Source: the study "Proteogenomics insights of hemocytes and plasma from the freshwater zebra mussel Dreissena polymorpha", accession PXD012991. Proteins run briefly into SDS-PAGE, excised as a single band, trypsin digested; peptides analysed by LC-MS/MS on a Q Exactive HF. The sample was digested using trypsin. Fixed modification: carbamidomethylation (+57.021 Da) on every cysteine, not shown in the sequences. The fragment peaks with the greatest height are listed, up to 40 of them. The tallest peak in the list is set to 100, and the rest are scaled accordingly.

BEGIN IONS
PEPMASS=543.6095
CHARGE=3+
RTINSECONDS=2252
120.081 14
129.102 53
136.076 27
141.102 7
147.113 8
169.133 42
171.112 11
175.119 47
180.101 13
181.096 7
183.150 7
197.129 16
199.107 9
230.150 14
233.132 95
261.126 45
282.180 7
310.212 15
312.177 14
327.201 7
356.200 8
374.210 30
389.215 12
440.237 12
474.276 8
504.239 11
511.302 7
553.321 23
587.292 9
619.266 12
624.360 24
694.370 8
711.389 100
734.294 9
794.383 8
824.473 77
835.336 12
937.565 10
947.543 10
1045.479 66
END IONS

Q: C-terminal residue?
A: Arginine, symbol R.

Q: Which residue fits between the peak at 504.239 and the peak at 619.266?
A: The difference is 115.027, which corresponds to aspartate (D), residue mass 115.027.

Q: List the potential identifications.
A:
1. SGIPTKPITDDDVDR | confident

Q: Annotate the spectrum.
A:
1045.479  y9+
175.119  y1+
230.150  a3+
835.336  y7+
619.266  y5+
389.215  y3+
504.239  y4+
734.294  y6+
587.292  y10++
327.201  internal PTK

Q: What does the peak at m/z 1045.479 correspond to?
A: The m/z 1045.479 peak is y9+, meaning the last 9 residues (PITDDDVDR), charge 1+.

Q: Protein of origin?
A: Coatomer subunit beta (DPMN_050297, A0A9D4HM55), residues 640 to 654.

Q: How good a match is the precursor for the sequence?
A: We calculate m/z 543.6091, so the error is +0.8 ppm.

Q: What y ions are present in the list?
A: y1, y3, y4, y5, y6, y7, y9 and y10.